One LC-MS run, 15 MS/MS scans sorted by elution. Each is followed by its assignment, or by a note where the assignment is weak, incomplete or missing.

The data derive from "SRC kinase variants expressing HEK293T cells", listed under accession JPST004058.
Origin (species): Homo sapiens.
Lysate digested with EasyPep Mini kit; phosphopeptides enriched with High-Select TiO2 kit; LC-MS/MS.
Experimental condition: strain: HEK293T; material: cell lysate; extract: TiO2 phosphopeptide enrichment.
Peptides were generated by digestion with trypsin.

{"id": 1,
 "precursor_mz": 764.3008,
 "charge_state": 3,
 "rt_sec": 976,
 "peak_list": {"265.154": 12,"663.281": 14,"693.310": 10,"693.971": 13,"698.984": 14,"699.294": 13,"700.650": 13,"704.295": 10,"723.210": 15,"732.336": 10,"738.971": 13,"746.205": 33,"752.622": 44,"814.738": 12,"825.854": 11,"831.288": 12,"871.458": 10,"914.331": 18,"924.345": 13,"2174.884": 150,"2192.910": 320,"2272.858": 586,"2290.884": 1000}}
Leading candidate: QRGSETGS(+79.97)ETHES(+79.97)DLAPSDK, probability 10%; QRGS(+79.97)ETGSETHES(+79.97)DLAPSDK, probability 5%; QRGSETGSETHES(+79.97)DLAPS(+79.97)DK, probability 5%; QRGSETGS(+79.97)ETHESDLAPS(+79.97)DK, probability 5%; another sequence or form, probability 75%
Peak identities (first sequence):
- 2290.884: p
- 914.331: b16-H2O++
- 699.294: b7-NH3
- 831.288: b14++

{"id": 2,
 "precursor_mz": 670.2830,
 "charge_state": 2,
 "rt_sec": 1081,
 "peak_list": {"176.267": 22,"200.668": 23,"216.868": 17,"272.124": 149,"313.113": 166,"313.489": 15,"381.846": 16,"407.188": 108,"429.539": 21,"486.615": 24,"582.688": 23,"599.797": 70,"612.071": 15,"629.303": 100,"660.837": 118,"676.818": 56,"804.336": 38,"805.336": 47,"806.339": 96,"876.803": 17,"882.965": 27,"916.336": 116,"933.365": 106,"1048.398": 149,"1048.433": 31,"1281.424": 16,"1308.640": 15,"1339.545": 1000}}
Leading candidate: YKDESDY(+79.97)ALR, probability 90%
Precursor mass error: +1.6 ppm | From protein: Protein SPT2 homolog (SPTY2D1, Q68D10) | Residues: 630-639 | Residues whose order the peaks leave open: Y1-K2, S5-R10
Peak identities:
- 1048.398: y8
- 916.336: y7-NH3
- 407.188: b3
- 933.365: y7
- 804.336: y6

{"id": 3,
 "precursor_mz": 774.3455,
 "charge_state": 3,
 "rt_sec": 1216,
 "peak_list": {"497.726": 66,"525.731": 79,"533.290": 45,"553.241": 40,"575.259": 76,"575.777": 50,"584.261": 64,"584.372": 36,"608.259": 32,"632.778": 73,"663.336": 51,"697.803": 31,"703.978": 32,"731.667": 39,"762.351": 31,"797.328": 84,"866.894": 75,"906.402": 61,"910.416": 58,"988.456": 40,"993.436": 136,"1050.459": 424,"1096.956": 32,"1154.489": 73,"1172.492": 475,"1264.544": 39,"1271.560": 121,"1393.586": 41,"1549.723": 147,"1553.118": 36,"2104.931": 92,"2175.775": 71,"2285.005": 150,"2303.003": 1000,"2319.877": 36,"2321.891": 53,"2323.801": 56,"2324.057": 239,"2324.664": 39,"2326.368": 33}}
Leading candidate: ESEDKPEIEDVGSDEEEEKK, probability 99%
Precursor mass error: +3.0 ppm | From protein: Heat shock protein HSP 90-alpha (HSP90AA1, P07900) | Residues: 251-270 | Residues whose order the peaks leave open: E1-S2, D4-K5, P6-I8, D14-E16, E17-K20
Peak identities:
- 1172.492: b10
- 1050.459: y9
- 993.436: y8
- 1271.560: b11
- 2104.931: y18
- 797.328: b7-H2O
- 525.731: y9++
- 575.259: y10++
- 866.894: y15++
- 1154.489: b10-H2O
- 632.778: y11++
- 906.402: y7
- 910.416: b8-H2O
- 533.290: y4
- 1393.586: y12
- 988.456: y17++
- 1264.544: y11

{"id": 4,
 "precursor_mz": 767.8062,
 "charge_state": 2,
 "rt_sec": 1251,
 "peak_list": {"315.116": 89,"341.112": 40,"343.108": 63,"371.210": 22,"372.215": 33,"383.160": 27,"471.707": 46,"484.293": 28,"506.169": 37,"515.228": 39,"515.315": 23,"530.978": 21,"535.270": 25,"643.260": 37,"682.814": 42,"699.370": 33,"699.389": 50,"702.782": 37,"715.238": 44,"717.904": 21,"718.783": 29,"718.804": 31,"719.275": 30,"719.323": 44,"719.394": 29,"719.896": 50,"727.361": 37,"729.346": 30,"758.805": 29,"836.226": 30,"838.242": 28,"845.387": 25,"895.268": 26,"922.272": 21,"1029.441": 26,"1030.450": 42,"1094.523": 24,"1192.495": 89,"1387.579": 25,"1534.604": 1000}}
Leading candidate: VY(+79.97)YSY(+79.97)SQISHK, probability 90%; VY(+79.97)YS(+79.97)YSQISHK, probability 5%
Precursor mass error: +2.4 ppm | From protein: Tuftelin-interacting protein 11 (TFIP11, Q9UBB9) | Residues: 278-288 | Residues whose order the peaks leave open: V1-Y2, S6-Q7, S9-K11
Peak identities (first sequence):
- 1534.604: p
- 1192.495: y9
- 315.116: a2
- 343.108: b2
- 471.707: y7++
- 515.228: y8++
- 506.169: b3
- 699.370: y6
- 718.804: p-H3PO4++
- 836.226: b5
- 758.805: p-H2O++
- 484.293: y4
- 1029.441: y8
- 371.210: y3

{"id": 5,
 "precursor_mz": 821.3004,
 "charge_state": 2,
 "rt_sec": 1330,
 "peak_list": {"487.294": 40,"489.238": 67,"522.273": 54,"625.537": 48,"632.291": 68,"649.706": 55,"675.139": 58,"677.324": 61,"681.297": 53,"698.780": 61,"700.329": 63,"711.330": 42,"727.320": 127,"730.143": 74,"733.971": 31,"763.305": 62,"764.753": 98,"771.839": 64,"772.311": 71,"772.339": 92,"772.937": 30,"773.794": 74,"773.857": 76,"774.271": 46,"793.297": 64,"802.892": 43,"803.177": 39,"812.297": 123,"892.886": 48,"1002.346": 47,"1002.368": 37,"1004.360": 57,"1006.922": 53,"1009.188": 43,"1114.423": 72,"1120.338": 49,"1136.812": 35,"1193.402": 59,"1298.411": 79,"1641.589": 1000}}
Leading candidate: LTESC(+57.02)C(+57.02)SS(+79.97)DAFER, probability 40%; LTESC(+57.02)C(+57.02)S(+79.97)SDAFER, probability 40%; LTES(+79.97)C(+57.02)C(+57.02)SSDAFER, probability 10%
From protein: TATA element modulatory factor (TMF1, P82094) | Residues: 313-325
Peak identities (first sequence):
- 1641.589: p
- 812.297: p-H2O++
- 764.753: y12++
- 1298.411: y10
- 772.311: p-H3PO4++
- 649.706: y10++
- 522.273: y4
- 1120.338: b9

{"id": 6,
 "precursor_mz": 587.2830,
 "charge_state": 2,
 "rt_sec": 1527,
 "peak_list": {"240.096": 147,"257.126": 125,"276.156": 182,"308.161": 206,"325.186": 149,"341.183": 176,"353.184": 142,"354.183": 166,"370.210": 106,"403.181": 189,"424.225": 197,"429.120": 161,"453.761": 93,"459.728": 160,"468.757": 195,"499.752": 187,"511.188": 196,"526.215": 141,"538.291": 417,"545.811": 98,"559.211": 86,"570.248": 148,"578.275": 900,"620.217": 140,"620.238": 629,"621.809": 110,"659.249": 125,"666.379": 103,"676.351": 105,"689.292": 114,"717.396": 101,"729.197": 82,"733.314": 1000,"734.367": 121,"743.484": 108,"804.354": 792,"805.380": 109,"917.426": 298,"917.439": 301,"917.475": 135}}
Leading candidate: QQLALY(+79.97)TEK, probability 95%
Precursor mass error: +3.1 ppm | From protein: Alpha-taxilin (TXLNA, P40222) | Residues: 385-393 | Residues whose order the peaks leave open: Y6-T7, E8-K9
Peak identities:
- 733.314: y5
- 578.275: p-H2O++
- 804.354: y6
- 620.238: y4
- 538.291: p-H3PO4++
- 917.439: y7
- 424.225: b4-NH3
- 276.156: y2
- 240.096: b2-NH3
- 353.184: b3-NH3
- 257.126: b2
- 370.210: b3

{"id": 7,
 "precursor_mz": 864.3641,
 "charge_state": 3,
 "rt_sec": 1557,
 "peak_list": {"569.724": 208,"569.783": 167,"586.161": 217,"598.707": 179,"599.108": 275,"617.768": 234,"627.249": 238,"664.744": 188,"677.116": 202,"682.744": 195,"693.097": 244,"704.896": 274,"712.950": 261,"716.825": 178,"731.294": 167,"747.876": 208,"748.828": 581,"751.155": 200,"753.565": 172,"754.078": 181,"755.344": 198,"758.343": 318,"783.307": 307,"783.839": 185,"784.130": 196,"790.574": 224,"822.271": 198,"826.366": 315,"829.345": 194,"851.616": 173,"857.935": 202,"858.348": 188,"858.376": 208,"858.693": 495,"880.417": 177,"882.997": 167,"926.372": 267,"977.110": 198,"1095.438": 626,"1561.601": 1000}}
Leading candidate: S(+79.97)RSLSNSNPDISGTPTS(+79.97)PDDEVR, probability 15%; SRSLS(+79.97)NSNPDISGTPTS(+79.97)PDDEVR, probability 15%; SRSLSNS(+79.97)NPDISGTPTS(+79.97)PDDEVR, probability 10%; SRS(+79.97)LSNSNPDISGTPTS(+79.97)PDDEVR, probability 10%; another sequence or form, probability 50%
Peak identities (first sequence):
- 1095.438: y9
- 748.828: b14++
- 858.693: p-NH3+++
- 926.372: b8
- 627.249: y11++
- 617.768: b11-NH3++
- 569.724: b10++
- 858.348: p-H2O+++

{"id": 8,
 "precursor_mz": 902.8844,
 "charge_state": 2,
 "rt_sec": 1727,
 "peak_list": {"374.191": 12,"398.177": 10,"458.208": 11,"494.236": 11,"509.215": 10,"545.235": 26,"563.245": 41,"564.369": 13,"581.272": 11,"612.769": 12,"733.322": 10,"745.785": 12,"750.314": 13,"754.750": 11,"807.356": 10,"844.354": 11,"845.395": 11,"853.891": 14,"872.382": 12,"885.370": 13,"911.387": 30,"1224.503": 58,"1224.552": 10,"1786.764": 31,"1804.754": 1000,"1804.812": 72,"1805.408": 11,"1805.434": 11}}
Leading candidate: TGFSTSPESPY(+79.97)THWK, probability 70%; TGFSTSPESPYT(+79.97)HWK, probability 15%; another sequence or form, probability 15%
From protein: Protein arginine N-methyltransferase 1 (PRMT1, Q99873) | Residues: 299-313
Peak identities (first sequence):
- 1224.503: y9
- 563.245: b6-H2O
- 911.387: y6
- 853.891: p-H3PO4++
- 750.314: y12++
- 612.769: y9++
- 807.356: b8

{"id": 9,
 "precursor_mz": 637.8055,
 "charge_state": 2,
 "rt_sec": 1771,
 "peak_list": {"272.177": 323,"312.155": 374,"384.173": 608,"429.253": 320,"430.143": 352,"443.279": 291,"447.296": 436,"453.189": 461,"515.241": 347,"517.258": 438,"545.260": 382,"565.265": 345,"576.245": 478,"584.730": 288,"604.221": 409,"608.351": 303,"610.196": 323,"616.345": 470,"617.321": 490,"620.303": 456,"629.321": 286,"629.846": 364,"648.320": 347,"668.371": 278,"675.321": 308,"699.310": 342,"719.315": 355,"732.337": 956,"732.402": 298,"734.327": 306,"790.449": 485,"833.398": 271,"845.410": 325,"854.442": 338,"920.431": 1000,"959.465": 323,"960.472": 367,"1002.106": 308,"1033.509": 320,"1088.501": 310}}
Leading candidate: SVENLGVSY(+79.97)VK, probability 99%
Precursor mass error: +0.7 ppm | From protein: DNA primase large subunit (PRIM2, P49643) | Residues: 55-65 | Residues whose order the peaks leave open: S1-V2, S8-K11
Peak identities:
- 732.337: y6
- 576.245: y4
- 960.472: y8 isotope
- 845.410: y7
- 959.465: y8
- 1088.501: y9
- 675.321: y5

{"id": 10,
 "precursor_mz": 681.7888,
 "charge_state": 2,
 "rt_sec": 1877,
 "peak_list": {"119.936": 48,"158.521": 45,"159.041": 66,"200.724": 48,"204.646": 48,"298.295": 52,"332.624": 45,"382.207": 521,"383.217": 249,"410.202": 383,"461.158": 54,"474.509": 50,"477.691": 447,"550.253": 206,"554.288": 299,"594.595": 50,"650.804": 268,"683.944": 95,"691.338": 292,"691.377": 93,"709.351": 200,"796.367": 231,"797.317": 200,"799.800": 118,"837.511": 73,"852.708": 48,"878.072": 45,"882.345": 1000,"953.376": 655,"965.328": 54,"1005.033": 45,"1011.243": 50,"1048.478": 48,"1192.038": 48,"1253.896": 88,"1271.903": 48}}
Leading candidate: (-17.03)-QQGLASYDY(+79.97)VR, probability 40%; (-17.03)-QQGLASY(+79.97)DYVR, probability 20%; another sequence or form, probability 40%
Peak identities (first sequence):
- 882.345: y6
- 953.376: y7
- 382.207: a4
- 410.202: b4
- 550.253: b6-H2O

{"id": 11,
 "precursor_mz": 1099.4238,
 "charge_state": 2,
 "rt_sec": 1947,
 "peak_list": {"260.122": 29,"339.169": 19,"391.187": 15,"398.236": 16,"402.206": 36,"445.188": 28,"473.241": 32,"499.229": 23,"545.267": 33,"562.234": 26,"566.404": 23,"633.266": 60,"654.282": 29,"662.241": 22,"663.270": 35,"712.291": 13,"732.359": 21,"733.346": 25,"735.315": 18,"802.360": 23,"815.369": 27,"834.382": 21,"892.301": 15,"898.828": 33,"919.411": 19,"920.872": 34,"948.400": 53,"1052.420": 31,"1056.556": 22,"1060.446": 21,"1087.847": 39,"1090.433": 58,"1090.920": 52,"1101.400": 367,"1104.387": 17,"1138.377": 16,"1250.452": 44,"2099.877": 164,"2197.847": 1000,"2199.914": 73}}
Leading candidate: TSAAAC(+57.02)AVTDLSDDS(+79.97)DFDEK, probability 60%; TSAAAC(+57.02)AVTDLS(+79.97)DDSDFDEK, probability 30%
From protein: Something about silencing protein 10 (UTP3, Q9NQZ2) | Residues: 354-373
Peak identities (first sequence):
- 2197.847: p
- 633.266: b7
- 1090.433: p-H2O++
- 948.400: b10
- 1090.920: p-NH3++
- 1250.452: y10
- 920.872: y17-H3PO4++
- 898.828: y15++
- 260.122: b3
- 815.369: b9-H2O
- 562.234: b6
- 391.187: y3

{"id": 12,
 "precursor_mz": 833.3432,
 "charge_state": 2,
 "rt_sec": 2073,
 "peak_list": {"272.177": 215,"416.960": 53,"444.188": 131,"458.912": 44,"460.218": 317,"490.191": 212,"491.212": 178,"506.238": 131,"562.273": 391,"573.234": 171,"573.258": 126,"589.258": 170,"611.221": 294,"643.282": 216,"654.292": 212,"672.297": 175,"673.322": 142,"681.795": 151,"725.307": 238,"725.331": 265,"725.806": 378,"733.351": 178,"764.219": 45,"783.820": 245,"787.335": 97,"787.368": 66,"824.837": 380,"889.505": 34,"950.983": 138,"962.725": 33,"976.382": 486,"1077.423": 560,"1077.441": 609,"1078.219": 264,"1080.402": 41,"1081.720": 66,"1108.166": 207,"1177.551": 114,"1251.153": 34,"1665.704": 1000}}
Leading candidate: ESSWVTPESC(+57.02)LY(+79.97)K, probability 95%
Precursor mass error: -4.5 ppm | From protein: Ras GTPase-activating-like protein IQGAP2 (IQGAP2, Q13576) | Residues: 619-631 | Residues whose order the peaks leave open: E1-S2, E8-K13
Peak identities:
- 1077.423: y8
- 976.382: y7
- 824.837: p-NH3++
- 725.806: y11++ isotope
- 460.218: int(SSWV)
- 725.307: y11++
- 490.191: b4
- 672.297: b6-H2O
- 589.258: b5
- 681.795: y10++
- 787.368: b7

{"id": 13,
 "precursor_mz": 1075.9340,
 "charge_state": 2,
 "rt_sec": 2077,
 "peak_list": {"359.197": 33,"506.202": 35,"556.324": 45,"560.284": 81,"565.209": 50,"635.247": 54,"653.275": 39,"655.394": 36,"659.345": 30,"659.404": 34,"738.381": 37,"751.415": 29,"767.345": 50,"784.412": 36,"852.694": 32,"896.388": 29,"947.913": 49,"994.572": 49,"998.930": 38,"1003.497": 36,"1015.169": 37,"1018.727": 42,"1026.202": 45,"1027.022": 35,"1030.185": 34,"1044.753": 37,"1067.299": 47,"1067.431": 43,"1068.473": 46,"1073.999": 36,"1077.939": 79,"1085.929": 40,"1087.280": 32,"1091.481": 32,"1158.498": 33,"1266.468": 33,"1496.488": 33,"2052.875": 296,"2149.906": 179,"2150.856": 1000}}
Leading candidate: ASMSEFLES(+79.97)EDGEVEQQR, probability 50%; ASMS(+79.97)EFLESEDGEVEQQR, probability 5%; another sequence or form, probability 45%
Peak identities (first sequence):
- 2150.856: p
- 560.284: y4
- 635.247: b6-H2O
- 947.913: y16-H3PO4++
- 1067.431: p-NH3++
- 1158.498: y10-H3PO4
- 659.345: y5

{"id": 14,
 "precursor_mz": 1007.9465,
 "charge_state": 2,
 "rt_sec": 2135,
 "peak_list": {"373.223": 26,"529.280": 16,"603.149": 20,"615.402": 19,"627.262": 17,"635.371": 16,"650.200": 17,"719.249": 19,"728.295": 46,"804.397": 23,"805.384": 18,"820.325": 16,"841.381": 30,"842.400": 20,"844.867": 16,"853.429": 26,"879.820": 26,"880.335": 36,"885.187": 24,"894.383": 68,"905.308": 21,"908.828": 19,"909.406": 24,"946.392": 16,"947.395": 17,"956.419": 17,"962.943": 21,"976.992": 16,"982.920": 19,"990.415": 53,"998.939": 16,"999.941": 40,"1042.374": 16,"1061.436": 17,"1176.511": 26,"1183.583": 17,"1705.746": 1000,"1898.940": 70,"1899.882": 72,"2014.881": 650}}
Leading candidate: NINM(+15.99)DNDLEVLTSS(+79.97)PTR, probability 65%; NINM(+15.99)DNDLEVLTS(+79.97)SPTR, probability 20%; another sequence or form, probability 15%
From protein: Ubiquitin carboxyl-terminal hydrolase 16 (USP16, Q9Y5T5) | Residues: 539-555
Peak identities (first sequence):
- 2014.881: p
- 894.383: y15++
- 728.295: y6
- 841.381: y7
- 373.223: y3
- 947.395: b8 isotope
- 627.262: y5
- 998.939: p-H2O++
- 529.280: y5-H3PO4
- 946.392: b8

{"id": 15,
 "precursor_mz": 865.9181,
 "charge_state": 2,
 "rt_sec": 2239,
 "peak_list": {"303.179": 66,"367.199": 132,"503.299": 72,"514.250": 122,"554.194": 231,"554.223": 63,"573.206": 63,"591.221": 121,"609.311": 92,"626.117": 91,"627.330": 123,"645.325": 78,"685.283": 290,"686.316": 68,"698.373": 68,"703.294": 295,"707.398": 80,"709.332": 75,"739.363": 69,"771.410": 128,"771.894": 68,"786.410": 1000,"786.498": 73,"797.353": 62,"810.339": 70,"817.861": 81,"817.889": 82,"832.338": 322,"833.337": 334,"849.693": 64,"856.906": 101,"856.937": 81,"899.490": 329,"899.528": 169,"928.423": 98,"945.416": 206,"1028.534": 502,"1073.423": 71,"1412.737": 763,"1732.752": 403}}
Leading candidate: (+42.01)-M(+15.99)EPSSLELPADTVQR, probability 90%
Precursor mass error: +1.4 ppm | From protein: Kynureninase (KYNU, Q16719) | Residues: 1-15 | Residues whose order the peaks leave open: M1-E2, P3-L6, P9-D11, T12-V13, Q14-R15
Peak identities:
- 786.410: y7
- 1412.737: y13
- 1028.534: y9
- 833.337: b7 isotope
- 899.490: y8
- 832.338: b7
- 703.294: b6
- 685.283: b6-H2O
- 945.416: b8
- 627.330: int(PSSLEL)
- 514.250: int(PSSLE)
- 856.906: p-H2O++
- 503.299: y4
- 303.179: y2